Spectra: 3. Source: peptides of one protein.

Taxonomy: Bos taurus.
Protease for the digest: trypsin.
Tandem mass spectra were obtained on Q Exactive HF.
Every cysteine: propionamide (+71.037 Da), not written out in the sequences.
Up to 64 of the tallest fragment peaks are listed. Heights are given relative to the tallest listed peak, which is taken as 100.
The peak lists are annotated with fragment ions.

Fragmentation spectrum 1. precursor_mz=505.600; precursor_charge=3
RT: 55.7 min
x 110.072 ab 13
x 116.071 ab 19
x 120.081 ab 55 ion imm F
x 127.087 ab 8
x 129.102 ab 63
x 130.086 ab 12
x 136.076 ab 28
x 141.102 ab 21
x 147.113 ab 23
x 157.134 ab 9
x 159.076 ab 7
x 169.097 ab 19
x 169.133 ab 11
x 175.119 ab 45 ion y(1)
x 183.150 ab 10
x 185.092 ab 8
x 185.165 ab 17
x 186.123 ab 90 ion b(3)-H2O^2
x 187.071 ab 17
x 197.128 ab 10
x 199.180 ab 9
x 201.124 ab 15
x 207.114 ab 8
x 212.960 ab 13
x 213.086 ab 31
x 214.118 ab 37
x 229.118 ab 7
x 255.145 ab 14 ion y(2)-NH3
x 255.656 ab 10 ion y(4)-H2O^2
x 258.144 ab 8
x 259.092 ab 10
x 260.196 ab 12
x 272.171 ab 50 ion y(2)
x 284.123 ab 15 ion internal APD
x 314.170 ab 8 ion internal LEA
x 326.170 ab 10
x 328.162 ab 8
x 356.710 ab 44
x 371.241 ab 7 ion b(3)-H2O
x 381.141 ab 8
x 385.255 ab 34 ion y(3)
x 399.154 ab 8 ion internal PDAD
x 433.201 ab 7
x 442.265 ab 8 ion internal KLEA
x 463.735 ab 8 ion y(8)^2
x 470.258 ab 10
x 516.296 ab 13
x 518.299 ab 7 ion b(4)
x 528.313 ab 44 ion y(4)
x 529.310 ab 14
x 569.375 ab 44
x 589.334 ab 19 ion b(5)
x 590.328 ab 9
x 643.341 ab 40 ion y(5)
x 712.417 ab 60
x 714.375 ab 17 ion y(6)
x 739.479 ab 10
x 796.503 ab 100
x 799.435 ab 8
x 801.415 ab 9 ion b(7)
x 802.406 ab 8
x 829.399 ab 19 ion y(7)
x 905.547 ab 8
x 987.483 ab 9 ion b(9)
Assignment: FKLEAPDADE(+14.02)LPR (90%)

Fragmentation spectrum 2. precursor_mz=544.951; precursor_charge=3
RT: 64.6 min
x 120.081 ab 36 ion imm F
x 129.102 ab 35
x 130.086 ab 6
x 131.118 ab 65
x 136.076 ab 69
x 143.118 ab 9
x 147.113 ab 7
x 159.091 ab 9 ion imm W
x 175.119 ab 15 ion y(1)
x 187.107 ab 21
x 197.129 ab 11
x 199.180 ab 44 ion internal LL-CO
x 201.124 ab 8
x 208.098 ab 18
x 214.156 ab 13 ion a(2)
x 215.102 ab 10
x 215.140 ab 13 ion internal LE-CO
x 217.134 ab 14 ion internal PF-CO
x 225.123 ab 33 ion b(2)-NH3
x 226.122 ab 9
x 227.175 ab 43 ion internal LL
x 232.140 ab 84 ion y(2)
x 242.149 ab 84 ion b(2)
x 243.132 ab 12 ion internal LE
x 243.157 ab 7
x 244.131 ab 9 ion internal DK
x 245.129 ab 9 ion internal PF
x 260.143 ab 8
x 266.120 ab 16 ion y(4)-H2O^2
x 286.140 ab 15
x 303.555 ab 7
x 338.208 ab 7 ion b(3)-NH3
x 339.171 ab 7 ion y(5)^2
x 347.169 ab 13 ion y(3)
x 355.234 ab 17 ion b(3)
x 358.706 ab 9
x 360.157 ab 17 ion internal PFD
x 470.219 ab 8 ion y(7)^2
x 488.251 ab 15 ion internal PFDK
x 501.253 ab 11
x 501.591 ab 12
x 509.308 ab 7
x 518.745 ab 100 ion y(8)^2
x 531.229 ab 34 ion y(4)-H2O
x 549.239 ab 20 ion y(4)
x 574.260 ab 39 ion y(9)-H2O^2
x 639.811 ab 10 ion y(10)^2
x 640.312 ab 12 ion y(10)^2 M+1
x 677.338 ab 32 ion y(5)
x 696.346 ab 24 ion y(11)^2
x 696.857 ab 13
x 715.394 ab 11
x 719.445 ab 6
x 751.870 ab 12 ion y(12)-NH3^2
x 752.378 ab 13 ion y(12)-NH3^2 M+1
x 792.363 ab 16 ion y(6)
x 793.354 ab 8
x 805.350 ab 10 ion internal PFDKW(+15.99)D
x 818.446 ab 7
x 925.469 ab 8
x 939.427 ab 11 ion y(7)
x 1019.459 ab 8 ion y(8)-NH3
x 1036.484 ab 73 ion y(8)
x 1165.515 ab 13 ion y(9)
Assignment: LQLLEPFDKW(+15.99)DGR (90%)

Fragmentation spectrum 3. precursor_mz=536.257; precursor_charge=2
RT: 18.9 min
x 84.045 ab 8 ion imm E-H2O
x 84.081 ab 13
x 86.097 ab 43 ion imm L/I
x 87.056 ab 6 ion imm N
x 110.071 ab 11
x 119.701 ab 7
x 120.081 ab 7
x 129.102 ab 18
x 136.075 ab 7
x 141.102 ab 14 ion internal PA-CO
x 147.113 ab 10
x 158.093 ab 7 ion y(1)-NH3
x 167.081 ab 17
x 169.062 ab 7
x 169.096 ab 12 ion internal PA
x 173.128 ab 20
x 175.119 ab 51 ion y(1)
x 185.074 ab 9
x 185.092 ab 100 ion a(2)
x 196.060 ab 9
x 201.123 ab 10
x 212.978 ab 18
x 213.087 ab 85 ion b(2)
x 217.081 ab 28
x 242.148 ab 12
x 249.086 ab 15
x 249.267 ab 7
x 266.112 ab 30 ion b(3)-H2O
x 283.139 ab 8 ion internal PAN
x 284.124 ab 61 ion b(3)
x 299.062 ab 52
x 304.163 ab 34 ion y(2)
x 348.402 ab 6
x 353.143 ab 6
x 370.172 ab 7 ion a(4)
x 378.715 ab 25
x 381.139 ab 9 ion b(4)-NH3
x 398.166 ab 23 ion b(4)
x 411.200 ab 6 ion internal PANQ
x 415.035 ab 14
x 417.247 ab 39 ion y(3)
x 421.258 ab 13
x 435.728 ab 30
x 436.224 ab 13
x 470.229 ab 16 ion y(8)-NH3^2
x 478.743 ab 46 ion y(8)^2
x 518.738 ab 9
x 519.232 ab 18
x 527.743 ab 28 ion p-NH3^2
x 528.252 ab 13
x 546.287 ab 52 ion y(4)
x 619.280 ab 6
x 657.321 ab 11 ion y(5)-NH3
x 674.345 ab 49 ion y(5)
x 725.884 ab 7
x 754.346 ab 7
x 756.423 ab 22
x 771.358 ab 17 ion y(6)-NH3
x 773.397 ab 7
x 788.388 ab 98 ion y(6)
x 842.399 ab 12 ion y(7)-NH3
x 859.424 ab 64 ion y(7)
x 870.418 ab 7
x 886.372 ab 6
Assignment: DPANQEIER (99%)

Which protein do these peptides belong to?
Aconitate hydratase, mitochondrial (ACO2, P20004).

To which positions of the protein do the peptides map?
DPANQEIER (76-84), FKLEAPDADELPR (522-534), LQLLEPFDKWDGR (565-577).

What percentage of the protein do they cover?
The protein has 780 residues and they cover 35 of them (4%).